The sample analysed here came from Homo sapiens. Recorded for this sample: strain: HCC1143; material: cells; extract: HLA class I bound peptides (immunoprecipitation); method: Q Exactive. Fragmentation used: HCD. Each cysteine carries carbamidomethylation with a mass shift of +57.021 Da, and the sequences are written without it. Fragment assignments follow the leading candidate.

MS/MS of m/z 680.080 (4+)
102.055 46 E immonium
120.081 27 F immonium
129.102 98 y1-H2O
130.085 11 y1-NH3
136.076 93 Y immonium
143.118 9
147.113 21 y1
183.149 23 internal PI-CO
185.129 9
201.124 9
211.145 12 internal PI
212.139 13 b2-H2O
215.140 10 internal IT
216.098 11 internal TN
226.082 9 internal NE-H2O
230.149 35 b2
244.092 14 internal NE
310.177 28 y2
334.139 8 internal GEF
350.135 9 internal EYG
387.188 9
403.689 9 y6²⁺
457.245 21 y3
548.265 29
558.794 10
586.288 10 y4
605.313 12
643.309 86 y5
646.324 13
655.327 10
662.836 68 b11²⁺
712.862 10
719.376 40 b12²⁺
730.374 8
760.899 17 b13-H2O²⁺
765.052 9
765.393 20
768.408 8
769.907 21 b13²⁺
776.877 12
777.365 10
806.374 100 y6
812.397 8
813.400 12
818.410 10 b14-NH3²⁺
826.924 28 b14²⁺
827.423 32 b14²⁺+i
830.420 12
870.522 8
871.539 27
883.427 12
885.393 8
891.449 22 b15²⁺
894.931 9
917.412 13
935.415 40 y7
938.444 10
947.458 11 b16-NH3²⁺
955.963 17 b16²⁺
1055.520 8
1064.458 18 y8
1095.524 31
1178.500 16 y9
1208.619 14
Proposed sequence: TKPIWTRNPDDITNEEYGEFYK via the M+1 peak
Estimated confidence: very likely
Mods: none | Monoisotopic mass: 2715.2817 Da | Source protein: Heat shock protein HSP 90-alpha (HSP90AA1, P07900) | Location: 293-314 | Measured neutral mass: 2716.291 Da (M+1 peak) | Order not shown by the fragments: T1-K2, P3-D11